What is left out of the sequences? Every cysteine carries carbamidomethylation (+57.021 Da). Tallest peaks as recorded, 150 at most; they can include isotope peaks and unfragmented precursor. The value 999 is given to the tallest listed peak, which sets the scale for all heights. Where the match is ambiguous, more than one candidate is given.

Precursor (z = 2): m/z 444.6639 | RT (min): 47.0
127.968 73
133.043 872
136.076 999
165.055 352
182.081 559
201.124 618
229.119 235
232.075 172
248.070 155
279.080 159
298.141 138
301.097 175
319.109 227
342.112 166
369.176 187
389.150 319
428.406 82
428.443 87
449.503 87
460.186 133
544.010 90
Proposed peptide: DLCASCY (very high, 99%)
Mods: only the fixed ones
Chemical formula: C35H53N9O14S2
Theoretical neutral mass: 887.3153 Da
Explained intensity: 79%
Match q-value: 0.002
Precursor neutral mass: 887.313 Da
Stretches of unproven order: D1-L2
Fragment matches: 136.08 immonium Y; 133.04 immonium C(cam); 201.12 a2; 182.08 y1; 389.15 b3; 229.12 b2; 319.11 internal-CAS; 301.10 internal-CAS-H2O; 232.08 internal-CA; 342.11 y2; 248.07 internal-SC; 460.19 b4

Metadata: For digestion, Asp-N was used. Acquired on Orbitrap Exploris 480 with HCD.